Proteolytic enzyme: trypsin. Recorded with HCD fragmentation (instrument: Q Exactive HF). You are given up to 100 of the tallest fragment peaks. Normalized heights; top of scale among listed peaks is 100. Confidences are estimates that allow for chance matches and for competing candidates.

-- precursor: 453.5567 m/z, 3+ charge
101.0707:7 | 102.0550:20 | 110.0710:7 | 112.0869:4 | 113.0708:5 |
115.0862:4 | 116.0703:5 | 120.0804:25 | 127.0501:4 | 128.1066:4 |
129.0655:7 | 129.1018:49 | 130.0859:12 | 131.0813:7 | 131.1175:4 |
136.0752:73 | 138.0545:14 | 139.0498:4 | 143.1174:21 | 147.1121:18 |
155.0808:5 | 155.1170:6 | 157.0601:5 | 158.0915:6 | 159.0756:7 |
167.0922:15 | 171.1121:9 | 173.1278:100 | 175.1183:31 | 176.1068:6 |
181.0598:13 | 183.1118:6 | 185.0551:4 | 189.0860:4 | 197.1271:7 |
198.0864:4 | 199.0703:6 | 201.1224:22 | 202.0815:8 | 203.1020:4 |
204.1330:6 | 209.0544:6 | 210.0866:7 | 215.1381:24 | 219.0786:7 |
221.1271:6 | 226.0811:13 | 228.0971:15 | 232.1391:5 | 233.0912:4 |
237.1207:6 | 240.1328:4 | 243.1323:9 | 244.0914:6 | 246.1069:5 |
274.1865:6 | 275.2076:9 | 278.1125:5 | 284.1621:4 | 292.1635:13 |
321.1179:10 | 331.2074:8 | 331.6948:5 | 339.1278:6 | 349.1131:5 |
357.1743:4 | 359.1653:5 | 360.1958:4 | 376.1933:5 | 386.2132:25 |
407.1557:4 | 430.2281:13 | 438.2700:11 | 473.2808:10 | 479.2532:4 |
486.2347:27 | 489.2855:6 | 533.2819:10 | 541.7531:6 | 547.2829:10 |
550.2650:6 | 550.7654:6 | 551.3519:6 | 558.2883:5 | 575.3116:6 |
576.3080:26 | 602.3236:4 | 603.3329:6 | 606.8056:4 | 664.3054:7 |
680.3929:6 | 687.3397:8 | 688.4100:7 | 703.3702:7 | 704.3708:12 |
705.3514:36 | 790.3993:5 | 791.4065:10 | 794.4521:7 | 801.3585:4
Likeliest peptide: ENGTYNEIYKK
ID confidence: 0.99
PTMs: none; Molecular formula: C60H91N15O21; Calculated monoisotopic mass: 1357.6514 Da; Residues whose order the peaks leave open: E1-N2, G3-T4, Y5-N6
Peak assignments: immonium Y at 136.0752, y1-H2O at 129.1018, a1 at 102.0550, y1 at 147.1121, b2-H2O at 226.0811, y1-NH3 at 130.0859, y3 at 438.2700, y2 at 275.2076, y4 at 551.3519, b2 at 244.0914, y5 at 680.3929, y5-H2O++ at 331.6948, y9++ at 558.2883, y7++ at 479.2532